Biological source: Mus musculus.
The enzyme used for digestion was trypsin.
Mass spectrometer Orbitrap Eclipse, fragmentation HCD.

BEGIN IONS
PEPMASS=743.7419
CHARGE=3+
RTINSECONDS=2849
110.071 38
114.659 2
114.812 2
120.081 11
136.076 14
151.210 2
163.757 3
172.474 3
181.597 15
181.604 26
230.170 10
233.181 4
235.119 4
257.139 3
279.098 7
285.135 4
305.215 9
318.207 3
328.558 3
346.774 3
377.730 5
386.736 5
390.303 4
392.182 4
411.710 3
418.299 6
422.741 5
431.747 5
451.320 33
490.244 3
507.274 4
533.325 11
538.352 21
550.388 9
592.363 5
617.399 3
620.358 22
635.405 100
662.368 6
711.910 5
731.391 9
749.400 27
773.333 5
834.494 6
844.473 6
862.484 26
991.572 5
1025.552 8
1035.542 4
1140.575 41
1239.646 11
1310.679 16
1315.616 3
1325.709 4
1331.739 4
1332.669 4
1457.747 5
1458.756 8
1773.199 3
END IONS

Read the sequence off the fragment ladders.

At charge 3+, a precursor m/z of 743.7419 gives a neutral mass of 2228.204 Da.

The y-ion series, read from the C-terminus, with a start of 19.018 (water plus a proton):
y1 451.320: +432.302 = K(+304.21)
y2 538.352: +87.032 = S
y3 635.405: +97.053 = P
Intact peptide (MH+) less the final y ion: 1593.81 = residues left unassigned

Here is the b series, read from the N-terminus and starting from a proton (1.007):
b1 418.299: +417.292 = L/I with the terminal +304.21
b2 533.325: +115.026 = D
b3 662.368: +129.043 = E
b4 749.400: +87.032 = S
b5 862.484: +113.084 = L/I
b6 1025.552: +163.068 = Y
b7 1140.575: +115.023 = D
b8 1239.646: +99.071 = V
b9 1310.679: +71.033 = A
b10 1457.747: +147.068 = F

Between the cleavages of b 1457.747 and y 635.405, by the precursor mass: 137.07 = H

Assigned peptide [TMTpro]-LDESIYDVAFHPSK[TMTpro], theoretical mass 2228.197 Da. The masses do not tell L from I, so that choice is not read from the ladders.

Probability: 0.99
Assignments: 110.071 is imm. H, 120.081 is imm. F, 136.076 is imm. Y, 235.119 is int(HP), 257.139 is int(FH-CO), 279.098 is int(YD), 285.135 is int(FH), 305.215 is cleaved tag, 318.207 is y3²⁺, 377.730 is y4-H2O²⁺, 386.736 is y4²⁺, 390.303 is a1, 392.182 is int(IYD), 418.299 is b1, 451.320 is y1, 533.325 is b2, 538.352 is y2, 617.399 is y3-H2O, 635.405 is y3, 662.368 is b3, 731.391 is b4-H2O, 749.400 is b4, 834.494 is a5, 844.473 is b5-H2O, 862.484 is b5, 1025.552 is b6, 1140.575 is b7, 1239.646 is b8, 1310.679 is b9, 1457.747 is b10, 1458.756 is b10+i